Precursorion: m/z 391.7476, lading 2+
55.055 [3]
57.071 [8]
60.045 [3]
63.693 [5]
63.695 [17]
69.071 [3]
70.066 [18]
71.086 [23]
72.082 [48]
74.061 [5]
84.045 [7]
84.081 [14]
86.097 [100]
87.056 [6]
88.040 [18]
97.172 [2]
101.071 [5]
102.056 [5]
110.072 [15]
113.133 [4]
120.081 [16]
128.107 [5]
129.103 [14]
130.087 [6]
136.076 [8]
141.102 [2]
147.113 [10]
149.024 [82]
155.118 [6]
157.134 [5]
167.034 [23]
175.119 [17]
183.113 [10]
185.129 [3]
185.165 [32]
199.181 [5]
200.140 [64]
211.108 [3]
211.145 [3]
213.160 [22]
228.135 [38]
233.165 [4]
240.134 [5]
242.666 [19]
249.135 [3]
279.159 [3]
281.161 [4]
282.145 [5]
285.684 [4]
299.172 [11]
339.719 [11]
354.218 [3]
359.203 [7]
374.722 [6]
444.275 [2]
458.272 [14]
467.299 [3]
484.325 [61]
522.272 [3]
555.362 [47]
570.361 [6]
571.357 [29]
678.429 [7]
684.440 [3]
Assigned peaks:
y1: 175.12
y4: 484.33
y4²⁺: 242.67
y5: 555.36
b2: 228.14
b3: 299.17
y4-NH3: 467.30
b2-NH3: 211.11
b3-H2O: 281.16
b3-NH3: 282.15
a1: 87.06
a2: 200.14
internal LA-CO: 157.13
internal LA: 185.13
internal LV-CO: 185.17
internal PL: 211.15
internal LV: 213.16
immonium P: 70.07
immonium V: 72.08
immonium L/I: 86.10
Peptide: NLAPLVR, probability 0.70

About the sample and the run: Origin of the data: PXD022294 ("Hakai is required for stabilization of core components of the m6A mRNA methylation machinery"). Sample origin: Drosophila melanogaster. Experimental condition: strain: S2R+; material: cells; genotype: control knockdown (lacZ dsRNA). The proteins were cleaved with trypsin. The instrument in this experiment was Q Exactive Plus; ions were fragmented by HCD.